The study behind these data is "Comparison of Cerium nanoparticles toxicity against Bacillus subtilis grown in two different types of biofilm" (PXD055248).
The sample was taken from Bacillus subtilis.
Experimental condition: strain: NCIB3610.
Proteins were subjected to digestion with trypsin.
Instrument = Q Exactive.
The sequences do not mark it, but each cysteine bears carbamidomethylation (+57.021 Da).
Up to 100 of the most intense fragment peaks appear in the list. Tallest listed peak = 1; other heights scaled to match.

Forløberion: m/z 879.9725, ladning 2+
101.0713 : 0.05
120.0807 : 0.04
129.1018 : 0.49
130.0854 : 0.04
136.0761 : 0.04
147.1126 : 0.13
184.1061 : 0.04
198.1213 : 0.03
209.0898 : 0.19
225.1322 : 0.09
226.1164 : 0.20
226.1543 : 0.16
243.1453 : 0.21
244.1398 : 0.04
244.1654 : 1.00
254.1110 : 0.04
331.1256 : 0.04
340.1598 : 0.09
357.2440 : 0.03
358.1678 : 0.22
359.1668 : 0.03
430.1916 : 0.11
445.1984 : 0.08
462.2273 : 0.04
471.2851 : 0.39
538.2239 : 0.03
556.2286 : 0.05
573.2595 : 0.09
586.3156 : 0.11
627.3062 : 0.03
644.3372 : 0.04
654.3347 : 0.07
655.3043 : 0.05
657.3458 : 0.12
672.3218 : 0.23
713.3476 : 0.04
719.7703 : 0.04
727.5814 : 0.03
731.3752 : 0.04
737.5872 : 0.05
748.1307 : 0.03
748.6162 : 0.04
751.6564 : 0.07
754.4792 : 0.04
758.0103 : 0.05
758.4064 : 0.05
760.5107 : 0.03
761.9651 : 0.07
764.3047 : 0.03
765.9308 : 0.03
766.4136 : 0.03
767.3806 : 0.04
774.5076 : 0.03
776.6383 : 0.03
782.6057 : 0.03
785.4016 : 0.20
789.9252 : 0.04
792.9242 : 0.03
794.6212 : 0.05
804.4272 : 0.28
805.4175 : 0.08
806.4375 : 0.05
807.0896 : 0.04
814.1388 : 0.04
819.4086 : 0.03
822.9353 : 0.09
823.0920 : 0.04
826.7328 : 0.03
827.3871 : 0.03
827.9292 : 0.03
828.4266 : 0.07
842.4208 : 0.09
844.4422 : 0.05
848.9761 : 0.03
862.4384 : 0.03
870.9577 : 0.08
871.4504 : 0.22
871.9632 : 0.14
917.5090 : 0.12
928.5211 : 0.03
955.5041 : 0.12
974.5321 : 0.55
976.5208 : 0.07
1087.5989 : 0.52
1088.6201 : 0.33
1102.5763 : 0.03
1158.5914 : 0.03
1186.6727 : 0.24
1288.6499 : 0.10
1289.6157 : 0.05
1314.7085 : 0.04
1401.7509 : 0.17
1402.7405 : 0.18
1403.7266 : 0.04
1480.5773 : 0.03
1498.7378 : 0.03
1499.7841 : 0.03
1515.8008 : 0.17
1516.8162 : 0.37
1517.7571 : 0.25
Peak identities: 147.11 y1 +K | 244.17 y2 +P | 357.24 y3 +L | 471.29 y5 +GG | 586.32 y6 +D | 657.35 y7 +A | 804.43 y8 +F | 917.51 y9 +L | 974.53 y10 +G | 1087.60 y11 +L | 1186.67 y12 +V | 1314.71 y13 +Q | 1401.75 y14 +S | 1516.82 y15 +D | 822.94 y16²⁺ +K | 243.15 b2 +NK | 358.17 b3 +D | 445.20 b4 +S | 573.26 b5 +Q | 672.32 b6 +V | 785.40 b7 +L | 842.42 b8 +G | 955.50 b9 +L | 1102.58 b10 +F | 1288.65 b12 +AD | 1515.80 b15 +GGL | 758.41 b15²⁺ | 129.10 y1-H2O | 130.09 y1-NH3 | 226.15 y2-H2O | 1499.78 y15-NH3 | 225.13 b2-H2O | 226.12 b2-NH3 | 340.16 b3-H2O | 556.23 b5-NH3 | 655.30 b6-NH3 | 1498.74 b15-NH3 | 870.96 precursor-H2O²⁺ | 871.45 precursor-NH3²⁺ | 430.19 internal DSQV | 101.07 imm Q | 120.08 imm F
Proposed peptide: NKDSQVLGLFADGGLPK (99%)
Modified residues: none
Error: -0.4 ppm
Matched intensity: 70%
Cleavages seen: 15 of 16
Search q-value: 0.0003
Source protein: Alkaline phosphatase 3 (phoB, P19405)
Location: 225-241
Species: Bacillus subtilis
Order taken from the database: none